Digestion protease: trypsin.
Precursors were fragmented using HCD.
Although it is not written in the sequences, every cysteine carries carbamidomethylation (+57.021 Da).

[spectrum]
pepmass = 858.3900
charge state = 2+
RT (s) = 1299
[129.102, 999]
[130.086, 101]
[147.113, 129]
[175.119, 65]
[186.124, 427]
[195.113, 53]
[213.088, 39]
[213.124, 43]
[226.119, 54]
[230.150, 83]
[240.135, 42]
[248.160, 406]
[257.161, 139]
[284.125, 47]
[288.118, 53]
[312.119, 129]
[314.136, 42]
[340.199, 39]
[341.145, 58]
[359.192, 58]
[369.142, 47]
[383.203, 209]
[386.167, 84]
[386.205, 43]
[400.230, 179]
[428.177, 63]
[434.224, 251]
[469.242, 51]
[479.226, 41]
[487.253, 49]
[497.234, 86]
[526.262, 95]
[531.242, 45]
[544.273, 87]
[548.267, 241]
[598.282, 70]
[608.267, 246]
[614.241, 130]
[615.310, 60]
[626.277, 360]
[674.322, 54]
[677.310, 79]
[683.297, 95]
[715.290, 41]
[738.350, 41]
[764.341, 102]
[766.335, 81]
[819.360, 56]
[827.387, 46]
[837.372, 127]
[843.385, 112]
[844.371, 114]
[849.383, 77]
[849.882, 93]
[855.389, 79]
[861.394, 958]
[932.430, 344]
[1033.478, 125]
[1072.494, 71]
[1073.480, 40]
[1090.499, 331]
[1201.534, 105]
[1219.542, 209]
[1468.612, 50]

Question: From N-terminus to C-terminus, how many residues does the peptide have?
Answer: Its length is 17 residues.

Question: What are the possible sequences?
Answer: (-17.03)-QEAGKEGTAPSENGETK
Estimated confidence: 0.99

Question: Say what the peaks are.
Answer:
- 147.11: y1
- 248.16: y2
- 434.22: y4
- 548.27: y5
- 677.31: y6
- 764.34: y7
- 861.39: y8
- 932.43: y9
- 1033.48: y10
- 1090.50: y11
- 1219.54: y12
- 674.32: y13++
- 738.35: y15++
- 312.12: b3
- 369.14: b4
- 497.23: b5
- 626.28: b6
- 683.30: b7
- 855.39: b9
- 1468.61: b15
- 129.10: y1-H2O
- 130.09: y1-NH3
- 230.15: y2-H2O
- 359.19: y3-H2O
- 531.24: y5-NH3
- 843.39: y8-H2O
- 844.37: y8-NH3
- 1072.49: y11-H2O
- 1073.48: y11-NH3
- 1201.53: y12-H2O
- 479.23: b5-H2O
- 608.27: b6-H2O
- 766.34: b8-H2O
- 837.37: b9-H2O
- 213.09: a2
- 284.13: a3
- 341.15: a4
- 469.24: a5
- 598.28: a6
- 827.39: a9
- 849.38: precursor-H2O++
- 849.88: precursor-NH3++
- 186.12: int GK
- 257.16: int AGK
- 288.12: int EGT
- 314.14: int PSE
- 386.21: int EAGK
- 428.18: int PSEN
- 614.24: int PSENGE

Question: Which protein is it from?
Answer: High mobility group nucleosome-binding domain-containing protein 3 (HMGN3, Q15651), residues 68 to 84.

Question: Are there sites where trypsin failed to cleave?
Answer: 1, C-terminal to K5.